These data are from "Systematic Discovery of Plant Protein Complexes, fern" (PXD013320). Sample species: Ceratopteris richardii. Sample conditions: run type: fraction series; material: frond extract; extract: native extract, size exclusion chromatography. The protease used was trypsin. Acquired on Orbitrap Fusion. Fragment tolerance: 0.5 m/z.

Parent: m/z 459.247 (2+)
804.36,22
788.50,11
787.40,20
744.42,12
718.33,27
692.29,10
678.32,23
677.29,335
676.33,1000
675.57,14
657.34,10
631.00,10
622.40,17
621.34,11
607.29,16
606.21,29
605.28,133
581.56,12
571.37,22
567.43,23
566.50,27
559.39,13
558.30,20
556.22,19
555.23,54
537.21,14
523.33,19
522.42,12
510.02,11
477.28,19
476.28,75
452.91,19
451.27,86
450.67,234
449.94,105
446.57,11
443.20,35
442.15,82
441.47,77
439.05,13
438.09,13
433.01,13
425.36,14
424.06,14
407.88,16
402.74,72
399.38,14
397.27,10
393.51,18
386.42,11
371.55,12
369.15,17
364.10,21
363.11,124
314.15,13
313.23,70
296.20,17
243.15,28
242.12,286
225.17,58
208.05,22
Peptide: LQAEIGMR
Confidence: 0.99
Mods: none
Molecular formula: C38H68N12O12S
Cleavages seen: 5 of 7
Species: Ceratopteris richardii
Measured neutral mass: 916.479 Da
Order taken from the database: G6-R8
Annotation:
804.36,22 "y7"
788.50,11 "y7-NH3 iso1"
787.40,20 "y7-NH3"
744.42,12 "unassigned"
718.33,27 "unassigned"
692.29,10 "unassigned"
678.32,23 "unassigned"
677.29,335 "y6 iso1"
676.33,1000 "y6"
675.57,14 "unassigned"
657.34,10 "unassigned"
631.00,10 "unassigned"
622.40,17 "unassigned"
621.34,11 "unassigned"
607.29,16 "unassigned"
606.21,29 "y5 iso1"
605.28,133 "y5"
581.56,12 "unassigned"
571.37,22 "unassigned"
567.43,23 "unassigned"
566.50,27 "unassigned"
559.39,13 "unassigned"
558.30,20 "unassigned"
556.22,19 "b5 iso1"
555.23,54 "b5"
537.21,14 "unassigned"
523.33,19 "unassigned"
522.42,12 "unassigned"
510.02,11 "unassigned"
477.28,19 "y4 iso1"
476.28,75 "y4"
452.91,19 "unassigned"
451.27,86 "unassigned"
450.67,234 "unassigned"
449.94,105 "parent-H2O++"
446.57,11 "unassigned"
443.20,35 "unassigned"
442.15,82 "b4"
441.47,77 "unassigned"
439.05,13 "unassigned"
438.09,13 "unassigned"
433.01,13 "unassigned"
425.36,14 "unassigned"
424.06,14 "unassigned"
407.88,16 "unassigned"
402.74,72 "y7++"
399.38,14 "unassigned"
397.27,10 "unassigned"
393.51,18 "unassigned"
386.42,11 "unassigned"
371.55,12 "unassigned"
369.15,17 "unassigned"
364.10,21 "y3 iso1"
363.11,124 "y3"
314.15,13 "unassigned"
313.23,70 "b3"
296.20,17 "unassigned"
243.15,28 "unassigned"
242.12,286 "b2"
225.17,58 "b2-NH3"
208.05,22 "unassigned"